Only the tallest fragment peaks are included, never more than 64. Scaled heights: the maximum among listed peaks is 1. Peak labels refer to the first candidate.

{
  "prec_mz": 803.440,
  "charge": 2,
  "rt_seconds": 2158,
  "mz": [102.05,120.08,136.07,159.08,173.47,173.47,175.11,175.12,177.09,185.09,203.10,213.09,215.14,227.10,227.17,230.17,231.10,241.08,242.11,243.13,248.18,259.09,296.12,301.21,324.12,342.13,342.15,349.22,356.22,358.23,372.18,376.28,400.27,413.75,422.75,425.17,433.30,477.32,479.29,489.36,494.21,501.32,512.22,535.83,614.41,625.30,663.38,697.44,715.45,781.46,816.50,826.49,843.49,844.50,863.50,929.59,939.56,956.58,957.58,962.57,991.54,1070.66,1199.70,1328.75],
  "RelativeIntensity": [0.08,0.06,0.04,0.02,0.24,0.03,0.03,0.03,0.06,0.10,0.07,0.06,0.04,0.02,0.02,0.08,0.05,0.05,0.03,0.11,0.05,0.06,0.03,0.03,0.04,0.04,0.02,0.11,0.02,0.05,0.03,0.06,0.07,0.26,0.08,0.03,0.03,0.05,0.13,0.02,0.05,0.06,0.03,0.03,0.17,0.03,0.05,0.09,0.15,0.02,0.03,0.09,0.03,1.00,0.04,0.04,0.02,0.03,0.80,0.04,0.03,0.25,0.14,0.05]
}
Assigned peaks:
ion	m/z
y2 +TG	177.09
b1 +[TMT6plex]-A	301.21
b2 +V	400.27
b3 +T	501.32
b4 +L	614.41
b5 +T	715.45
b6 +E	844.50
b7 +L	957.58
b8 +L	1070.66
b9 +E	1199.70
b10 +E	1328.75
y2-H2O	159.08
b5-H2O	697.44
b6-H2O	826.49
b7-H2O	939.56
a6	816.50
a7	929.59
int TT-CO	175.11
int TT-H2O	185.09
int TT	203.10
int TE-H2O	213.09
int TL	215.14
int LL	227.17
int TE	231.10
int EE-H2O	241.08
int EL	243.13
int EE	259.09
int ELL	356.22
int LEE	372.18
Imm-E	102.05
tag ion	230.17
Rank 1: [TMT6plex]-AVTLTELLEETTG
Confidence: confident, 99%
Share of listed intensity explained: 68%; From protein: Hydrolase-like protein (CTHT_0003150, G0RZJ2); Taxon: Chaetomium thermophilum; Precursor neutral mass: 1604.865 Da; Residues whose order the peaks leave open: T12-G13

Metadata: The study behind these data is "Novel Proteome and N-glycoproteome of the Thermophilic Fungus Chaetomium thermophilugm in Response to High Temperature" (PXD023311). Sample from Thermochaetoides thermophila. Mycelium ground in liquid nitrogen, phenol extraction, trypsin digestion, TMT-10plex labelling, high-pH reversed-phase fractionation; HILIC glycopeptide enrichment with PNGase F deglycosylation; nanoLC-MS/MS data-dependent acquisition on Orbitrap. Proteolysis was carried out with trypsin. These are HCD spectra acquired on Q Exactive Plus.